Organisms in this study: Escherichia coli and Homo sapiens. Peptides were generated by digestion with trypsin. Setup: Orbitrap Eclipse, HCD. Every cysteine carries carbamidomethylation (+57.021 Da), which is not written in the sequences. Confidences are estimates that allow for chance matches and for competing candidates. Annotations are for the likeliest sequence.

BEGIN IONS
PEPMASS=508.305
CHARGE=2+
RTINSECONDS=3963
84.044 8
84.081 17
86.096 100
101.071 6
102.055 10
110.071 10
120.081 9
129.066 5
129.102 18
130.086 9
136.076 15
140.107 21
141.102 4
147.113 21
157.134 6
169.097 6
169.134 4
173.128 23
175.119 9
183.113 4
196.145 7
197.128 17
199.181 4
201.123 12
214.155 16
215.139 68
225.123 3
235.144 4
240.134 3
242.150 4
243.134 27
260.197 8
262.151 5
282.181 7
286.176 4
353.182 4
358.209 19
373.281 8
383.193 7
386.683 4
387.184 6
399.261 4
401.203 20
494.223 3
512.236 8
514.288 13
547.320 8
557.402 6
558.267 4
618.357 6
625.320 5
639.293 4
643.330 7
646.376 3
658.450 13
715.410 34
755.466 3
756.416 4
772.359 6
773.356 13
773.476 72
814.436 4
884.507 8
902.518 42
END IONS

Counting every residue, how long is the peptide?
It has 8 residues.

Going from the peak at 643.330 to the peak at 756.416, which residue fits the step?
The distance between the peaks is 113.086, which fits the residue mass of leucine or isoleucine (L/I), 113.084.

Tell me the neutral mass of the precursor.
Taking the proton mass 1.00728 off the m/z and then multiplying by 2 gives 1014.595 Da.

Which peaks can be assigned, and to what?
y1 = 147.113; y2 = 260.197; y3 = 373.281; y4 = 557.402; y5 = 658.450; y6 = 773.476; y7 = 902.518; b2 = 243.134; b5 = 643.330; b6 = 756.416; y1-H2O = 129.102; y1-NH3 = 130.086; y6-H2O = 755.466; y7-H2O = 884.507; b2-H2O = 225.123; b5-H2O = 625.320; a2 = 215.139; TK[Propionyl] internal = 286.176; DTK[Propionyl]-H2O internal = 383.193; TK[Propionyl]L internal = 399.261; DTK[Propionyl] internal = 401.203; DTK[Propionyl]L internal = 514.288; imm(E-H2O) = 84.044; imm(K-NH3) = 84.081; imm(L/I) = 86.096; imm(E) = 102.055

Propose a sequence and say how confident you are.
LEDTK[Propionyl]LIK (good, 90%)

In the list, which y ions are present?
y1, y2, y3, y4, y5, y6 and y7.

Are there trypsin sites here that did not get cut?
Zero missed sites.

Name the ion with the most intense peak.
The peak at m/z 86.096 is assigned to imm(L/I), which represents the immonium ion of leucine or isoleucine.

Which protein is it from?
T-complex protein 1 subunit epsilon (CCT5, P48643, Homo sapiens), residues 219 to 226.